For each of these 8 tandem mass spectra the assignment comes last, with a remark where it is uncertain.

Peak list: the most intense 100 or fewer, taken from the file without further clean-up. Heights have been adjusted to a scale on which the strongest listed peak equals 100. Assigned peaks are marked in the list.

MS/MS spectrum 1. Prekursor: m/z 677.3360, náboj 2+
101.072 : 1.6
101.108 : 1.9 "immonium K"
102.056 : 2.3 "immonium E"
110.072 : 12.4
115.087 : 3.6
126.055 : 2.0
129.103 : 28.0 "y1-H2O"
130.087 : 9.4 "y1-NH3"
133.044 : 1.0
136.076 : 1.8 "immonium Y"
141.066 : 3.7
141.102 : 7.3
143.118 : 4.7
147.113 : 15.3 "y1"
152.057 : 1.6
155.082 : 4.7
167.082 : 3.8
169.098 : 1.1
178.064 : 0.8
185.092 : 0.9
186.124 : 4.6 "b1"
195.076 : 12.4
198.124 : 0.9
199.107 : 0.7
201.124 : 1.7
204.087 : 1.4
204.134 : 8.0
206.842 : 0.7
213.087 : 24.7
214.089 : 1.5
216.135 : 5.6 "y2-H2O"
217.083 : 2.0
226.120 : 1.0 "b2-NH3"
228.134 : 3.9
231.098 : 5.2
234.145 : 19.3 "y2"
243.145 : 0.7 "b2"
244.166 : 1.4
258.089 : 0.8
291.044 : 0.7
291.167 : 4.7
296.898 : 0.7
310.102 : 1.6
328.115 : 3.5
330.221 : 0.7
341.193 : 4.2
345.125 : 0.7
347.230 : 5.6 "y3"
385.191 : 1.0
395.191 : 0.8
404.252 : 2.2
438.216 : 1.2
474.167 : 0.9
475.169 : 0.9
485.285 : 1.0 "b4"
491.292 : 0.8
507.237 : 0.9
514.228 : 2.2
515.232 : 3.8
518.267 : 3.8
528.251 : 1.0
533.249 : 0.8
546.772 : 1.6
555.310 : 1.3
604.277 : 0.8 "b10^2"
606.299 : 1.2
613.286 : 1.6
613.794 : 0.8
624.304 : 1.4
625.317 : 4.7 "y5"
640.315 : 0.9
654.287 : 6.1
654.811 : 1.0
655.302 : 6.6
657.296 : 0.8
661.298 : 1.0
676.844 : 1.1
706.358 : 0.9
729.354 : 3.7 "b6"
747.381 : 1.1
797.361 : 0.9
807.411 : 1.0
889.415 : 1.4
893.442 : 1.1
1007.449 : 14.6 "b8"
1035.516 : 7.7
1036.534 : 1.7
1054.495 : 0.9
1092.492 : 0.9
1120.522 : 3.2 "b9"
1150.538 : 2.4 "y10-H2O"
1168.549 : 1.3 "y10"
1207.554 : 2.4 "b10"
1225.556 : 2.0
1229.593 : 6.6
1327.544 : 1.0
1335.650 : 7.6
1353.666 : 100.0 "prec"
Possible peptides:
- [Carbamidomethyl]-KGNKEDYDLSK, probability 0.35
- KGNK[Carbamidomethyl]EDYDLSK, probability 0.25
- K[Carbamidomethyl]GNKEDYDLSK, probability 0.10

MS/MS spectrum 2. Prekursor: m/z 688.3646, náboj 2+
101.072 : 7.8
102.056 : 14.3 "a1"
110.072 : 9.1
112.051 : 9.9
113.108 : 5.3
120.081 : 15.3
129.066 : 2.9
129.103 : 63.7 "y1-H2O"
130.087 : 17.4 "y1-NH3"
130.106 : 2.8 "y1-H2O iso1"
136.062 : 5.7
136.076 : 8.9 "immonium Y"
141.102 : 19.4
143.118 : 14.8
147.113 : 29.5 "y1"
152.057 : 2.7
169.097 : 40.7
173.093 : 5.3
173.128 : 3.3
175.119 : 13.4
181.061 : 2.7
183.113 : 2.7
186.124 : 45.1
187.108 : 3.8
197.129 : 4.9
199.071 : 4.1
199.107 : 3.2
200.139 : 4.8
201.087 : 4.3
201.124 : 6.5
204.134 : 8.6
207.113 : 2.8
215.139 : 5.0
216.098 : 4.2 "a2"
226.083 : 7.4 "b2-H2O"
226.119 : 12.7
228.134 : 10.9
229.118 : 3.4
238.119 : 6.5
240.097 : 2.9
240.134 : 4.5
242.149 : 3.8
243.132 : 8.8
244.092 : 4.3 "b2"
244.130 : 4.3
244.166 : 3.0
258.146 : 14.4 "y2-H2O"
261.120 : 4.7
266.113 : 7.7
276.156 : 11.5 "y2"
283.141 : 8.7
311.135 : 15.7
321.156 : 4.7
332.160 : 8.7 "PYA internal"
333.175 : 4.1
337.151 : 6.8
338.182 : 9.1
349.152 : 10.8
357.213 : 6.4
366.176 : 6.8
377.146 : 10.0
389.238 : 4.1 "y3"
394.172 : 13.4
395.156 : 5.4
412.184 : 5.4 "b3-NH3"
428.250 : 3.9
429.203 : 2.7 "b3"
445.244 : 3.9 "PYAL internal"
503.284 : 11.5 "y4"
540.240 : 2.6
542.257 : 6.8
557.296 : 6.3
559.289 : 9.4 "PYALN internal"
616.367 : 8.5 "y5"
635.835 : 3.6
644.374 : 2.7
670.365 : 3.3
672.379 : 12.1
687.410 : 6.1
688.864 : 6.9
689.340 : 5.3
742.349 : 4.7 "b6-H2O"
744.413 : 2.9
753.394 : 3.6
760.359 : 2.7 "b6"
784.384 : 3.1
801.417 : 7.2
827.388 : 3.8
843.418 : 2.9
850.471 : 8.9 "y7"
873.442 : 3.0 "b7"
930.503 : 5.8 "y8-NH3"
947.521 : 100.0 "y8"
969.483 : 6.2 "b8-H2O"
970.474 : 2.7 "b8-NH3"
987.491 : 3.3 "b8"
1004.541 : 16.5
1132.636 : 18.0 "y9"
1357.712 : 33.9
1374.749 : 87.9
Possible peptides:
- ENK[Carbamidomethyl]PYALNLEK, probability 0.90
Formula: C61H98N16O20
Order not fixed by the main ion series: E1-N2, Y5-A6

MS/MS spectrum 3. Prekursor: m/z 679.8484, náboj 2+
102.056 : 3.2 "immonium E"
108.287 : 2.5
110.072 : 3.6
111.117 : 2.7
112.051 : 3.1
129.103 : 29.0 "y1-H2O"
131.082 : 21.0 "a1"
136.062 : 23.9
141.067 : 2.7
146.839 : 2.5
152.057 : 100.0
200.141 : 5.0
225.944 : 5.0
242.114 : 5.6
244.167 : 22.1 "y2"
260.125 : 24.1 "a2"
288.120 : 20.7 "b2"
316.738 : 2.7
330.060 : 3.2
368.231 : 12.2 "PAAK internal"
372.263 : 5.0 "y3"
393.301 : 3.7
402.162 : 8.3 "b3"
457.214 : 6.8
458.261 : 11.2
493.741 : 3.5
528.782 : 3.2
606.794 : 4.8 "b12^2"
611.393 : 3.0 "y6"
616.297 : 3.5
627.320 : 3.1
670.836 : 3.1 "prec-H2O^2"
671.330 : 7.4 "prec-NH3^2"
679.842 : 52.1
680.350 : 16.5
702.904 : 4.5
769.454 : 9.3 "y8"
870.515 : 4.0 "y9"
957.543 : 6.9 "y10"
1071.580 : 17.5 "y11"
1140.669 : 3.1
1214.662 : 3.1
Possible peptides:
- [Carbamidomethyl]-TENSTSAPAAKPK, probability 0.55
- TE[Carbamidomethyl]NSTSAPAAKPK, probability 0.20

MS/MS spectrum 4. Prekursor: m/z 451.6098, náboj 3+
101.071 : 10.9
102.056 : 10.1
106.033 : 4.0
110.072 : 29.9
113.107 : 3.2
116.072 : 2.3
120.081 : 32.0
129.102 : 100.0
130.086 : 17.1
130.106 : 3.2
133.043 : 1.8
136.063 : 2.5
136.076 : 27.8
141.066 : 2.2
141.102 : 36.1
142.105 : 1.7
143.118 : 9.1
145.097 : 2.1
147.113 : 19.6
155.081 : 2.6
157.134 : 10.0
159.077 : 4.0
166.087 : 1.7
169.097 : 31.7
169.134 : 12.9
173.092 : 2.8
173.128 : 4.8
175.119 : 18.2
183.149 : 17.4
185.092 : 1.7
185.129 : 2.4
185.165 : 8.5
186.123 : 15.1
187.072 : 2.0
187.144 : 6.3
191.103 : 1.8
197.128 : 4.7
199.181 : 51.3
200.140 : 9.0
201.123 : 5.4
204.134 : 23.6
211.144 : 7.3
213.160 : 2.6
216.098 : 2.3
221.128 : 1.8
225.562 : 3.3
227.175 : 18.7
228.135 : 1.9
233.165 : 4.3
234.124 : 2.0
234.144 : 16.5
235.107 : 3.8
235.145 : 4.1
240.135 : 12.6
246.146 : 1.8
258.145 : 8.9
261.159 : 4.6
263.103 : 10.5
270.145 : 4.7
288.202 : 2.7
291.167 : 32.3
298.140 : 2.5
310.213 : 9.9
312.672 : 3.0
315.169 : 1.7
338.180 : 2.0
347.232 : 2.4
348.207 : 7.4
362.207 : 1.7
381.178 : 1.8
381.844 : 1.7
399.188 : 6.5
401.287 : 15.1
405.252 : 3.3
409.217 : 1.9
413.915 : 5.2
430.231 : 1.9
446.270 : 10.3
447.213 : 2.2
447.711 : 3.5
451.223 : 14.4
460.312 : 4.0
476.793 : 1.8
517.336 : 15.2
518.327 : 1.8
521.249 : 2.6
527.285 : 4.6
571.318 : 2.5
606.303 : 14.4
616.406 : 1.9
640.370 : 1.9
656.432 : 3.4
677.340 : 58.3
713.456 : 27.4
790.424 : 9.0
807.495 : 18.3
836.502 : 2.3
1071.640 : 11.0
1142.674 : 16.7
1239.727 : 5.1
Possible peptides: none found

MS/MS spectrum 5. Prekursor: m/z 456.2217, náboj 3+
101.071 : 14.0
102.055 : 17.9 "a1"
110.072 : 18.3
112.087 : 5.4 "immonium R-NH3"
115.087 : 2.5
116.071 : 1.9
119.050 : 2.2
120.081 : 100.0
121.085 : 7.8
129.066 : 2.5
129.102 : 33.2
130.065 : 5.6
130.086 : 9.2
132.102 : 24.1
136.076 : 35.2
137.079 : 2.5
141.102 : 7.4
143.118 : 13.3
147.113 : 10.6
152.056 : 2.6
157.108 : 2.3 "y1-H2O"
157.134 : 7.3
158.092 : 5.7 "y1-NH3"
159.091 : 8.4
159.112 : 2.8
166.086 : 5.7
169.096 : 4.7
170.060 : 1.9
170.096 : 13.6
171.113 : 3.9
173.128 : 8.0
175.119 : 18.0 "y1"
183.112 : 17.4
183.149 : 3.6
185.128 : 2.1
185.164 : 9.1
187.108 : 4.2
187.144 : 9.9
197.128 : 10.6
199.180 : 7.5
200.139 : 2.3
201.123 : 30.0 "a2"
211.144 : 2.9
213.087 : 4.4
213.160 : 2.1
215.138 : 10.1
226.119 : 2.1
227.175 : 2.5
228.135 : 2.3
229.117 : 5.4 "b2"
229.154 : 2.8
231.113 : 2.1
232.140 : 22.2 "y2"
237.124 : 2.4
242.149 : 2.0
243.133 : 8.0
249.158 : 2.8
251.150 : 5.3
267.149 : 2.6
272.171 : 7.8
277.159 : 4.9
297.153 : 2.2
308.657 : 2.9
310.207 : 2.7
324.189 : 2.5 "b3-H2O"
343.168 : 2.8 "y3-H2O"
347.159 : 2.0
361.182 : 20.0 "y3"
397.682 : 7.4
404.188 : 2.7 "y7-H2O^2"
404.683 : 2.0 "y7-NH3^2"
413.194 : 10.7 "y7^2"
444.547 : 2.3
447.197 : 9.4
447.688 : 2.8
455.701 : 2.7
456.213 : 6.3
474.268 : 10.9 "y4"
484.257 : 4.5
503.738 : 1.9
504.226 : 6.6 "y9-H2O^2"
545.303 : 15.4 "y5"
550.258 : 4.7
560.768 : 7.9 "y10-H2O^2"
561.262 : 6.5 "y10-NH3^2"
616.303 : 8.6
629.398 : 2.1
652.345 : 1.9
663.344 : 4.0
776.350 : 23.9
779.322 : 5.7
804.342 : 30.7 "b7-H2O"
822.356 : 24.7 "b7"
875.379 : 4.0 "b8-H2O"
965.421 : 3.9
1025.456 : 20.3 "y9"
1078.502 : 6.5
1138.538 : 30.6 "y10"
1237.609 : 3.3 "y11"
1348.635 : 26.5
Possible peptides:
- EVLAELEALEGR + a calcium ion in place of two protons (+37.947 Da) (site open), probability 0.90

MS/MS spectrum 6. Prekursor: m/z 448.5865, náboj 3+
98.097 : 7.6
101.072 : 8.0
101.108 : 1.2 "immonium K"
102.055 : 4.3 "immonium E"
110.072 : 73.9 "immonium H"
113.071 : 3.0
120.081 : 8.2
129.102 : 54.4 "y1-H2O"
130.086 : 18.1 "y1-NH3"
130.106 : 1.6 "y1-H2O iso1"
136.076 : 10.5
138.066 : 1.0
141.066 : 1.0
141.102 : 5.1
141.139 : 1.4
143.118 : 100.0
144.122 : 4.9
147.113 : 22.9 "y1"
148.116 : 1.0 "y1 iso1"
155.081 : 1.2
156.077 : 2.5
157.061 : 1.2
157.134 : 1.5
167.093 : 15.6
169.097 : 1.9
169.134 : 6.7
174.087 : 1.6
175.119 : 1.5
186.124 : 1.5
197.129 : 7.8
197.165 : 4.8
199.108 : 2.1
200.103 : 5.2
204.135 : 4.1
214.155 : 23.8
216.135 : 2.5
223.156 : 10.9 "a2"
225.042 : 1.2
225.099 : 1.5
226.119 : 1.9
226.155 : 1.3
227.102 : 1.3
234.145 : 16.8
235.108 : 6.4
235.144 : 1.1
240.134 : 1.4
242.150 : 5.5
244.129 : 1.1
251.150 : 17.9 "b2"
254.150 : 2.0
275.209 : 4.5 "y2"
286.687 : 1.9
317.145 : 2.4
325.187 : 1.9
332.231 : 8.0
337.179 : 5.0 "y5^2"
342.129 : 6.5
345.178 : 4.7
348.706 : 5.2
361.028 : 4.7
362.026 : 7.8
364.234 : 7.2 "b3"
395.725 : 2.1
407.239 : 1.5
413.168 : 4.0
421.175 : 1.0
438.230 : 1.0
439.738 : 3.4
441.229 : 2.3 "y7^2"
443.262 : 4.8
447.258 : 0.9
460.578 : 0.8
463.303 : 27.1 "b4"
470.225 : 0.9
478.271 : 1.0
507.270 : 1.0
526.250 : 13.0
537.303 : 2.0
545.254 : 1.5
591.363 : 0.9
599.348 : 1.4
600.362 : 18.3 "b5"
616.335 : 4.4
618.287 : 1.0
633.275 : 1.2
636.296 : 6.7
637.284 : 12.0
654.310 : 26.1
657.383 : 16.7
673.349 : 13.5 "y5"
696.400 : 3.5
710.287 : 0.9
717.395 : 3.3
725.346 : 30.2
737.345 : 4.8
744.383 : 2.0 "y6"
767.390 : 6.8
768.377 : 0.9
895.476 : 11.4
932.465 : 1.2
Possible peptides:
- HLLVHAPED[Carbamidomethyl]KK, probability 0.25
- HLLVHAPEDK[Carbamidomethyl]K, probability 0.25
- HLLVHAPE[Carbamidomethyl]DKK, probability 0.25

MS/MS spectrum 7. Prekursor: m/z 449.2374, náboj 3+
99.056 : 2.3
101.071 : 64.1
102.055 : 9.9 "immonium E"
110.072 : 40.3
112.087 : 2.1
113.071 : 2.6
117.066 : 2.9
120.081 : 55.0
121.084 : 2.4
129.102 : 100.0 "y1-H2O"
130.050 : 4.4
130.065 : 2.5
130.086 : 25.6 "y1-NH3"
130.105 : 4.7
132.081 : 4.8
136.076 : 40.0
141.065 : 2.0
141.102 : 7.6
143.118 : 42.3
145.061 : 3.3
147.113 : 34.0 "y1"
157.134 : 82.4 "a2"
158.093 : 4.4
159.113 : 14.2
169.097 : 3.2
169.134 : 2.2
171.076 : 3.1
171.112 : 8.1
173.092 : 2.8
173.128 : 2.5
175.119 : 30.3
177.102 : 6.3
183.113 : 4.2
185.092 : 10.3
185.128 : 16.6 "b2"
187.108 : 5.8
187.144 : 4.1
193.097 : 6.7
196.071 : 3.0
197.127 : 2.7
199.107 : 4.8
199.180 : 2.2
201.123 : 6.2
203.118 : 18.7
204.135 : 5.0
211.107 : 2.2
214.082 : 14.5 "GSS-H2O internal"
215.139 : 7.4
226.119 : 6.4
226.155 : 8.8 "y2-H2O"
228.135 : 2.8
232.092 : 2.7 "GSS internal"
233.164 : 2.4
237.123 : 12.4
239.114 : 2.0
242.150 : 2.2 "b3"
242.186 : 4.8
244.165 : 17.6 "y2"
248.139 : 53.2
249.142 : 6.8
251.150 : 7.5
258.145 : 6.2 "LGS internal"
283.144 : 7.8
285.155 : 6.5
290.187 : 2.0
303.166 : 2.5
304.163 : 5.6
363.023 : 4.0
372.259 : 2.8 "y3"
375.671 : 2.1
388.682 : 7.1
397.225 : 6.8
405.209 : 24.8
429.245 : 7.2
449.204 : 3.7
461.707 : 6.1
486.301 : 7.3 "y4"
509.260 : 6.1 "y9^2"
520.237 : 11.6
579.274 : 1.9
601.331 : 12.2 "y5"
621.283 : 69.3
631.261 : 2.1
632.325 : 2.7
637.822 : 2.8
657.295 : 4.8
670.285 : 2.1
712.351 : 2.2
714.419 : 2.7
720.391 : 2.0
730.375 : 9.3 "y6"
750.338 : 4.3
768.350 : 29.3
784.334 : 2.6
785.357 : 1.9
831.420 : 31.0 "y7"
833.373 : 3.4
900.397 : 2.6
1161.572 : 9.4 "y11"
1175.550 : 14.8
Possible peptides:
- ALGSSVTEN[Deamidated]NKPK, probability 0.95
Formula: C56H96N16O22
Order not fixed by the main ion series: A1-L2, S5-V6

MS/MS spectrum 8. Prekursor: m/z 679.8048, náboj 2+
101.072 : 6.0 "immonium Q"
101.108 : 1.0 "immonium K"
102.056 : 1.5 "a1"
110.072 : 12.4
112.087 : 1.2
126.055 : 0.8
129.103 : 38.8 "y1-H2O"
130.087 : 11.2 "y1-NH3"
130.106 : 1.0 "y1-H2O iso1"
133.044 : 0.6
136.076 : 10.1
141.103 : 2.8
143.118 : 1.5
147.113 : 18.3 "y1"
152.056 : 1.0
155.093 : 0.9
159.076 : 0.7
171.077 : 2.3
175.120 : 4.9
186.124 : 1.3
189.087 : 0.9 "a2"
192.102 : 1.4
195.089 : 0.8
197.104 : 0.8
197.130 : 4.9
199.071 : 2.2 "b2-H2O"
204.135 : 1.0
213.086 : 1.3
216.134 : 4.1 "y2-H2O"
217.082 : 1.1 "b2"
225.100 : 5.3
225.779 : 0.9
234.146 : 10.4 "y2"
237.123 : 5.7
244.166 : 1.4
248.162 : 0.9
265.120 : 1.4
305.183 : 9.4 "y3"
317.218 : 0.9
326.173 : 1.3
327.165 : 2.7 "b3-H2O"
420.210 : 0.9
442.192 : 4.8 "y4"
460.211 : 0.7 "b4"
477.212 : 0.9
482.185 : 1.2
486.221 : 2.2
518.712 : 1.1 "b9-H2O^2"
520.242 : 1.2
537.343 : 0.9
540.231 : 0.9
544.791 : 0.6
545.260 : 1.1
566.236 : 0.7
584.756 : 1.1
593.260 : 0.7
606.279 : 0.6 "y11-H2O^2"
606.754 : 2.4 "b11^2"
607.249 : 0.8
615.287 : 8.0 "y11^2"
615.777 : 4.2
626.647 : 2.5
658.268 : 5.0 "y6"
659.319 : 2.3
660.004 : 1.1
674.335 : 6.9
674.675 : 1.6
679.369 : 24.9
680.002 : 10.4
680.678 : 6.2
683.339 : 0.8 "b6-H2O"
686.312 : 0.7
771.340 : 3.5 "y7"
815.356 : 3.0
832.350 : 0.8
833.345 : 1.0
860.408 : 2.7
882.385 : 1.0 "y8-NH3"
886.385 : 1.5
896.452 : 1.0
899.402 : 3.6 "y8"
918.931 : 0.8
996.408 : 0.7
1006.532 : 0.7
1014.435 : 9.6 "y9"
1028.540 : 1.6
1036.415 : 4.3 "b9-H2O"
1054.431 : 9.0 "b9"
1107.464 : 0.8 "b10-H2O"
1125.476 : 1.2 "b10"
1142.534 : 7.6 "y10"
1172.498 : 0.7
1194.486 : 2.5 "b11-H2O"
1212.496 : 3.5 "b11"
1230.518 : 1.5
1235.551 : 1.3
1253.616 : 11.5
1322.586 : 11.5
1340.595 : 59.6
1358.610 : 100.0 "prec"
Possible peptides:
- ESKDQLSEDASK + a sodium ion in place of a proton (+21.982 Da) (site open), probability 0.90

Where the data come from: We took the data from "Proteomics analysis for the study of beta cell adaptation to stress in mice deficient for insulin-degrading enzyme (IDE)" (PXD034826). Sample from Mus musculus. Proteins were cut into peptides with trypsin. Measurements were performed with timsTOF as the instrument. Processing: isotope clusters collapsed and converted to charge 1; other peaks left as measured.